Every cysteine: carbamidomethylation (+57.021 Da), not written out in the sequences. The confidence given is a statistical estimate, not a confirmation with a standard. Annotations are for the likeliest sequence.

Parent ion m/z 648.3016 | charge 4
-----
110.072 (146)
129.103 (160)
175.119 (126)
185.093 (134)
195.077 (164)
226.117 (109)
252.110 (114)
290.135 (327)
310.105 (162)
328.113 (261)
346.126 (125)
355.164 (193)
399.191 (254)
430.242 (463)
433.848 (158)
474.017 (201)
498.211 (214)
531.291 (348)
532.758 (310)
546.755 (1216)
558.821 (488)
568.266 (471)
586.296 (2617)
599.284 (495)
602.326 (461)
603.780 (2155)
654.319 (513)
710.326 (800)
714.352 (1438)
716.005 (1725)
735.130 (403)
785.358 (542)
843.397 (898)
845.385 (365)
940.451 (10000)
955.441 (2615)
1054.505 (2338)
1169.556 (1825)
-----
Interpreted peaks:
ion	m/z
y1	175.119
y5	586.296
y6	714.352
y7	843.397
y8	940.451
y19^3	716.005
b3	346.126
b3-H2O	328.113
int(QP)	226.117
int(HN)	252.110
int(PEQ)	355.164
immonium H	110.072
Peptide: ETDVAETRPAAEEHNPEQPGQER (high, 90%)
Modifications: none | Chemical formula: C105H164N34O43 | Error: +3.1 ppm | Intensity explained: 50% | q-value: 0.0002 | From protein: Uncharacterized protein (BN1205_062550, B9Q6Q4) | Taxon: Toxoplasma gondii | Measured neutral mass: 2589.177 Da | Residues whose order the peaks leave open: E1-D3, A5-N15, P19-E22

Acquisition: Species in the dataset: Homo sapiens and Toxoplasma gondii RH. Experimental condition: strain: RH AP2XII-1 mAID / AP2XI-2 mAID; material: infected human foreskin fibroblast cells; genotype: AP2XII-1 and AP2XI-2 conditional double knockdown (auxin-inducible degron); treatment: indole-3-acetic acid (AP2 depletion); time: 48 h; medium: DMEM with 10% fetal bovine serum. Digest: trypsin. Recorded on Q Exactive HF.